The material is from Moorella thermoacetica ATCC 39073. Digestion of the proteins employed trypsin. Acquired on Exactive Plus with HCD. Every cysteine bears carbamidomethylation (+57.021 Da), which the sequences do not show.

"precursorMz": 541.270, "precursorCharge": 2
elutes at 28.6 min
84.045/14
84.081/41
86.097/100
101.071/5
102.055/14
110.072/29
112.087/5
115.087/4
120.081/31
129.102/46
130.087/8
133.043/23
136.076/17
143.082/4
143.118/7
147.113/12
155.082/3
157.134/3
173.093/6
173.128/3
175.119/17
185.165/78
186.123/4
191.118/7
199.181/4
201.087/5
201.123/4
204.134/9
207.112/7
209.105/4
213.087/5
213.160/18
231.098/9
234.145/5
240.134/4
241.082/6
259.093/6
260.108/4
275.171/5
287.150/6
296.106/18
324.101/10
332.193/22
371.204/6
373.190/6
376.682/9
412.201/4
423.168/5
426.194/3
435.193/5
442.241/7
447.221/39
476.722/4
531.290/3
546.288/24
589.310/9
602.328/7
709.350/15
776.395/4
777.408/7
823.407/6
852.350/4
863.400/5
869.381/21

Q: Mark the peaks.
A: y1 (147.113), y2 (204.134), y3 (275.171), y4 (332.193), y5 (447.221), y6 (546.288), y7 (709.350), y8 (869.381), y8 2+ (435.193), b2 (213.160), b3 (373.190), y1-H2O (129.102), y1-NH3 (130.087), y2-H2O (186.123), y8-NH3 (852.350), a2 (185.165), int VC (260.108), int CY-CO (296.106), int CY (324.101), int VCY (423.168), immonium K-NH3 (84.081), immonium L/I (86.097), immonium C(cam) (133.043), immonium Y (136.076)

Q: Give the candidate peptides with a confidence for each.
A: {"LVCYVN[Deamidated]GAGK": "confident, 99%"}